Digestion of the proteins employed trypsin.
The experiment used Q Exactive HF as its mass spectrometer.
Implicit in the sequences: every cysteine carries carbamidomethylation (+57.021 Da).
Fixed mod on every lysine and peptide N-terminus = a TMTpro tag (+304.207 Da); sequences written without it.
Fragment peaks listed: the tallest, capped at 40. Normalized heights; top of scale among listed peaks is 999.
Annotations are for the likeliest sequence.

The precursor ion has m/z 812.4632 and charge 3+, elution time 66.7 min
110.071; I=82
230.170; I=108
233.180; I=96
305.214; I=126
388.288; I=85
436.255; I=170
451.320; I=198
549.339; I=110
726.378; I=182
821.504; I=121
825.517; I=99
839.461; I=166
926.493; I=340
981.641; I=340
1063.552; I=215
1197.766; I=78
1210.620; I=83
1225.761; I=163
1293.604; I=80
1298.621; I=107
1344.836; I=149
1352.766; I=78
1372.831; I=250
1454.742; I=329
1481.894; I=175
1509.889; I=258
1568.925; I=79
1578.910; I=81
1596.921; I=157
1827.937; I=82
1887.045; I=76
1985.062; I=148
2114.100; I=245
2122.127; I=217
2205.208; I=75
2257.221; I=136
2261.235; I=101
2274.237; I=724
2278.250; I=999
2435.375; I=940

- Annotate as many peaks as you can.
  - y_1 +K, 451.32
- y_3 +CD, 726.38
- y_4 +L, 839.46
- y_5 +S, 926.49
- y_6 +H, 1063.55
- y_7 +F, 1210.62
- y_9 +PF, 1454.74
- y_10 +K, 1887.05
- b_1 +M, 436.26
- b_2 +I, 549.34
- b_3 +K, 981.64
- b_5 +PF, 1225.76
- b_6 +F, 1372.83
- b_7 +H, 1509.89
- b_8 +S, 1596.92
- b_11 +LCD, 1985.06
- b_8-H2O, 1578.91
- a_5, 1197.77
- a_6, 1344.84
- a_7, 1481.89
- a_8, 1568.93
- prec, 2435.38
- H immonium, 110.07
- tag ion, 305.21

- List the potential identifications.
  1. MIKPFFHSLCDK (99%)

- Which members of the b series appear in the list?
  b1, b2, b3, b5, b6, b7, b8 and b11.

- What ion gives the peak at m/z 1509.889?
  At m/z 1509.889: b_7, corresponding to the first 7 residues (MIKPFFH), charge 1+.

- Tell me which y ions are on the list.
  y1, y3, y4, y5, y6, y7, y9 and y10.

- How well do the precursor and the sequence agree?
  By calculation the m/z is 812.4635, which means an error of -0.4 ppm.